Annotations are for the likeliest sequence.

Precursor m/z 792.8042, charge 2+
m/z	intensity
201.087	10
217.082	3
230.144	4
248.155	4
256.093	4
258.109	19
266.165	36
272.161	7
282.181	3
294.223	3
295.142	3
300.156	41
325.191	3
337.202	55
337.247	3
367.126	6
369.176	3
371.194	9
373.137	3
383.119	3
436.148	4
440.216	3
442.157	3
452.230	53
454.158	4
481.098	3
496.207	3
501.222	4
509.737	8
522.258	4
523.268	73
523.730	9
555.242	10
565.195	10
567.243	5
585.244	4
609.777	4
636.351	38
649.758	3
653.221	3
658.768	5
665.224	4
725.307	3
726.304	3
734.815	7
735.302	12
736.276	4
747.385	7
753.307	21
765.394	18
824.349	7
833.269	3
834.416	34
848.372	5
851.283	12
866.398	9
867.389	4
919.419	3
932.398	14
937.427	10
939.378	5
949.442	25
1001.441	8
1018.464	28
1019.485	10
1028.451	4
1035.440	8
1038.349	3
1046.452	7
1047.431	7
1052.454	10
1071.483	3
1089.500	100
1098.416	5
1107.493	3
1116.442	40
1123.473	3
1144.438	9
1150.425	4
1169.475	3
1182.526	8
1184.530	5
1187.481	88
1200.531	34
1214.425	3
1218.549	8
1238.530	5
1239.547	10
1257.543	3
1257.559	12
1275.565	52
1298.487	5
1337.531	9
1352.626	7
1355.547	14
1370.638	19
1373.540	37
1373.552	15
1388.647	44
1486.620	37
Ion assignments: 266.17: y2 | 337.20: y3 | 452.23: y4 | 523.27: y5 | 636.35: y6 | 765.39: y7 | 932.40: y8 | 1047.43: y9 | 1214.43: y10 | 736.28: y13^2 | 300.16: b3 | 371.19: b4 | 653.22: b6 | 248.16: y2-18 | 747.39: y7-18 | 834.42: y8-98 | 949.44: y9-98 | 1116.44: y10-98 | 1187.48: y11-98 | 658.77: y12-98^2 | 1373.54: y13-98 | 440.22: b5-98 | 555.24: b6-98 | 851.28: b8-98 | 1150.43: b11-98 | 272.16: a3 | 201.09: int(EA) | 258.11: int(GEA) | 373.14: int(ADAD)
Best hit: LGEAS(+79.97)DS(+79.97)ELADADK(+4.03) (confidence 99%)
Mods: phosphorylation on S5, phosphorylation on S7 and a SILAC label on K14
Precursor mass error: -0.3 ppm
Intensity explained: 49%
Bond coverage: 11 of 13
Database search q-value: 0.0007
Source protein: Centrosomal protein of 170 kDa (CEP170, Q5SW79)
Residues whose order the peaks leave open: G2-E3, D13-K14

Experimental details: Sampled organism(s): Homo sapiens. The proteins had been digested by trypsin. Instrument for these spectra: Q Exactive HF-X. Peaks come from MaxQuant's processed lists, in which most multiply charged fragments are given as 1+.